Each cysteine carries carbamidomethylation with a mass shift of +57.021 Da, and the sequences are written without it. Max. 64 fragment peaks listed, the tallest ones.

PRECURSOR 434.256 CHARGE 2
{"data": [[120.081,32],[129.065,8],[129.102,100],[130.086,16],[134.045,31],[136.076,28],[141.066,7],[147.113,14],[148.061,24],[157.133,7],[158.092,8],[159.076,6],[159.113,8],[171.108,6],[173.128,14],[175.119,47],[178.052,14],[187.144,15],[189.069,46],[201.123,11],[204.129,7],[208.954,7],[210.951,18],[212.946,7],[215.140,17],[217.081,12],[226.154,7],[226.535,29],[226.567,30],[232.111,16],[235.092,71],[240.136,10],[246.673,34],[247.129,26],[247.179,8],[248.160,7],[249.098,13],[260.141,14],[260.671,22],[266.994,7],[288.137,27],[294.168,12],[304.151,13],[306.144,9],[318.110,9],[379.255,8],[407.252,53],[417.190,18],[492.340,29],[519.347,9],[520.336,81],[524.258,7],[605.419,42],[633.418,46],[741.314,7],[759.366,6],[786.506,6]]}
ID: RHIIITD, 0.95
Modified residues: none | Formula: C38H66N12O11 | Cleavages seen: 5 of 6 | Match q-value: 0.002 | Source protein: Aminopeptidase P family protein (CBS1_09780, A0ABX5QV13) | Species: Fervidobacterium changbaicum | Measured neutral mass: 866.497 Da | Specificity: one end was not made by the enzyme
Peak labels:
520.34,b4
235.09,y2
407.25,b3
633.42,b5
134.05,y1
492.34,a4
260.67,b4^2
294.17,b2
217.08,y2-H2O
379.26,a3

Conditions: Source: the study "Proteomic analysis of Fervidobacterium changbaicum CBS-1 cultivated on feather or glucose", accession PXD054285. The specimen is from Fervidobacterium changbaicum. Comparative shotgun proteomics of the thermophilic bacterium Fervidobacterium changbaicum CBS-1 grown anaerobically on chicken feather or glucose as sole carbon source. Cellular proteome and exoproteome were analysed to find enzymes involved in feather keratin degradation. Sample details: strain: CBS-1; genome: CP026721. For digestion, trypsin was used. For these measurements the instrument was Orbitrap Exploris 480.